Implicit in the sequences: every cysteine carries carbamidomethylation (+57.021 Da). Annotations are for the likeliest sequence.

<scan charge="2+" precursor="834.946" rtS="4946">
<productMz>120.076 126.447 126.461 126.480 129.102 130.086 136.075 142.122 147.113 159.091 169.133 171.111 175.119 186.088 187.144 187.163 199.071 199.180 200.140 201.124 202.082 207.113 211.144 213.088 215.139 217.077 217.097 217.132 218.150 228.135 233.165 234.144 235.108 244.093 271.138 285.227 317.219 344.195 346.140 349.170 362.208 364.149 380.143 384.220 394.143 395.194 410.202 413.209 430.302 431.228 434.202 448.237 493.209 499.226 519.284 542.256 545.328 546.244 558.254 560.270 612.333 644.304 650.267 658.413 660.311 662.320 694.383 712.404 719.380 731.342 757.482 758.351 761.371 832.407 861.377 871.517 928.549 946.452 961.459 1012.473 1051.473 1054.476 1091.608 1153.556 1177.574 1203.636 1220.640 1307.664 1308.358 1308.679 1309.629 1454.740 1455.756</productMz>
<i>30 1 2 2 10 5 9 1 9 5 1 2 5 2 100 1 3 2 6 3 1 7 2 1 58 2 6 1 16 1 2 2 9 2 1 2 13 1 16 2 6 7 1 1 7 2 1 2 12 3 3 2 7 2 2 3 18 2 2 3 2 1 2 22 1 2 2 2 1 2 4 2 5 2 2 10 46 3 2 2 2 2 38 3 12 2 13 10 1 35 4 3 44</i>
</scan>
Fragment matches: 147.113 y1 +K; 218.150 y2 +A; 317.219 y3 +V; 430.302 y4 +I; 545.328 y5 +D; 658.413 y6 +I; 757.482 y7 +V; 871.517 y8 +N; 928.549 y9 +G; 1091.608 y10 +Y; 1220.640 y11 +E; 1307.664 y12 +S; 1454.740 y13 +F; 215.139 b2 +TI; 362.208 b3 +F; 129.102 y1-H2O; 130.086 y1-NH3; 200.140 y2-H2O; 201.124 y2-NH3; 1203.636 y11-NH3; 344.195 b3-H2O; 431.228 b4-H2O; 560.270 b5-H2O; 187.144 a2; 171.111 internal-VA; 207.113 internal-FS-CO; 217.097 internal-FS-H2O; 235.108 internal-FS; 271.138 internal-GNV; 346.140 internal-FSE-H2O; 364.149 internal-FSE; 380.143 internal-SEY; 434.202 internal-YGNV; 136.075 immonium Y
Candidate sequences:
1. TIFSEYGNVIDIVAK (high)
Modified residues: none; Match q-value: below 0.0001; Species: Sordaria macrospora; Measured neutral mass: 1667.877 Da
Apparently also in the isolation window: ILYECAPMAMVFENAGGQAVDSK (3+), giving 234.144 y2; 349.170 y3; 448.237 y4; 519.284 b4; 946.452 y10

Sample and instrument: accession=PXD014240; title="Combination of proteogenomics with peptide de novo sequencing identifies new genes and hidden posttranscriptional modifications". The material is from Sordaria macrospora. The sample: strain: R19027 (wild type); genotype: wild type; genome: PRJNA391581; material: mycelium; time: 7 days; medium: BMM liquid medium; method: trypsin digestion, pH 8. enzyme=trypsin.